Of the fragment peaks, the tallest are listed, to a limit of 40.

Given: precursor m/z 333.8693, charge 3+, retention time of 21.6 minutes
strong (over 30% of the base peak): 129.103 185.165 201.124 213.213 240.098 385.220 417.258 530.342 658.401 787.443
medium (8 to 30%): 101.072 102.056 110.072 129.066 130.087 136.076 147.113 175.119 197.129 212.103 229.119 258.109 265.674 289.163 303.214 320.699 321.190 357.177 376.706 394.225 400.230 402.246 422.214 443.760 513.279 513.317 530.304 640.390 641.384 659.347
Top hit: IVEQINRK
Certainty: almost certain, 99%
Modified residues: none
Formula: C43H78N14O13
Theoretical neutral mass: 998.5873 Da
Precursor error: -1.2 ppm
Matched intensity: 71%
Source protein: Fermitin family homolog 3 (FERMT3, Q86UX7)
Protein's organism: Homo sapiens
Stretches of unproven order: none
Matched peaks: 658.40 = y5; 530.34 = y4; 417.26 = y3; 201.12 = internal-VE-CO; 385.22 = y6-H2O 2+; 787.44 = y6; 185.17 = a2; 240.10 = internal-EQ-H2O; 129.10 = y1-H2O; 321.19 = y5-NH3 2+; 229.12 = internal-VE; 394.23 = y6 2+; 443.76 = y7 2+; 400.23 = y3-NH3; 147.11 = y1; 102.06 = imm E; 513.32 = y4-NH3; 303.21 = y2; 130.09 = y1-NH3; 101.07 = imm Q; 258.11 = internal-EQ; 265.67 = y4 2+; 357.18 = internal-VEQ

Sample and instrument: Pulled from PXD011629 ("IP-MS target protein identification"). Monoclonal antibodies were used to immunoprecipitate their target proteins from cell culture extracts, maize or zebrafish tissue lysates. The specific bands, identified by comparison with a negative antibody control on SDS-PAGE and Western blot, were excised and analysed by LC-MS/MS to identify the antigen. Conditions of this sample: material: SDS-PAGE gel band of immunoprecipitate; treatment: immunoprecipitation with monoclonal antibody; extract: antibody pull-down, in-gel digest. Cleaved with trypsin. Peptide fragmentation: HCD.